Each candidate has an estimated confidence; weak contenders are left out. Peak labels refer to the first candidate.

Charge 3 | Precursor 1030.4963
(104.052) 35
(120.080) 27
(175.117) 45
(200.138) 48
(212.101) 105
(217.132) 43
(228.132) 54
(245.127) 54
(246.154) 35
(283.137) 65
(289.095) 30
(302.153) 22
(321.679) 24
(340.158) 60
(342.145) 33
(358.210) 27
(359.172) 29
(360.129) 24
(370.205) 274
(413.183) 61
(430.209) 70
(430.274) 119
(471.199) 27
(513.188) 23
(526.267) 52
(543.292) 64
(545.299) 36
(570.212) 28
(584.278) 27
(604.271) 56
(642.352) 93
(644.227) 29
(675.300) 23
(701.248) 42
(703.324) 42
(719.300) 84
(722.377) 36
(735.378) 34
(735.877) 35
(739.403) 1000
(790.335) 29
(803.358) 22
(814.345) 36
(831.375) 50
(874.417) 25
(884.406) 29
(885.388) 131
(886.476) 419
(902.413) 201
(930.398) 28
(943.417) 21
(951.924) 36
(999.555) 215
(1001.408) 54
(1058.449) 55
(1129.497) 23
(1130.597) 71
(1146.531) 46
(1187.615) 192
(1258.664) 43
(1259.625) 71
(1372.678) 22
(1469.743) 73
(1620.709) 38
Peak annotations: 175.117 -> y1 | 246.154 -> y2 | 430.274 -> y4 | 545.299 -> y5 | 642.352 -> y6 | 321.679 -> y6 2+ | 739.403 -> y7 | 370.205 -> y7 2+ | 886.476 -> y8 | 999.555 -> y9 | 1130.597 -> y10 | 1187.615 -> y11 | 1469.743 -> y14 | 735.378 -> y14 2+ | 228.132 -> b2 | 359.172 -> b3 | 430.209 -> b4 | 543.292 -> b5 | 703.324 -> b6 | 831.375 -> b7 | 902.413 -> b8 | 1146.531 -> b10 | 1259.625 -> b11 | 1620.709 -> b14 | 722.377 -> y7-NH3 | 342.145 -> b3-NH3 | 413.183 -> b4-NH3 | 526.267 -> b5-NH3 | 814.345 -> b7-NH3 | 884.406 -> b8-H2O | 885.388 -> b8-NH3 | 200.138 -> a2 | 874.417 -> a8 | 212.101 -> int(PN) | 217.132 -> int(PF-CO) | 245.127 -> int(PF) | 283.137 -> int(PNA) | 289.095 -> int(C(cam)Q) | 302.153 -> int(VMA) | 340.158 -> int(PNAG) | 358.210 -> int(PFL) | 360.129 -> int(C(cam)QA) | 471.199 -> int(PNAGM) | 584.278 -> int(PNAGML) | 604.271 -> int(PFLMD) | 719.300 -> int(PFLMDD) | 104.052 -> imm(M) | 120.080 -> imm(F) | 735.877 -> y14 2+ isotope
Matches:
1. QVMALC(cam)QAPFLMDDPNAGMLFPPDAIAR - near certain
Mods: carbamidomethylation on C6 | Chemical formula: C136H213N35O39S4 | Matched intensity: 90% | Source protein: Aminotransferase class I/classII large domain-containing protein (AXG93_4689s1670, A0A176WKI5) | Residues: 62-89 | Protein's organism: Marchantia polymorpha | Stretches of unproven order: Q1-V2, P9-F10, M12-D14, P15-A17, A25-I26

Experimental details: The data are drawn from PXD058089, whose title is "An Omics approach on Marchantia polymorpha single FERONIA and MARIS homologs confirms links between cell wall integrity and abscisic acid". Sample source (organism): Marchantia polymorpha. Sample conditions: run type: fraction series; material: thallus with rhizoids; pooled conditions: Tak-1, Tak-2, Mpfer-1, Mpmri-1; extract: strong cation exchange fractionation; fraction: SCX fraction 7. Proteolysis was carried out with trypsin. The measurements used Q Exactive Plus as the mass spectrometer and HCD for fragmentation.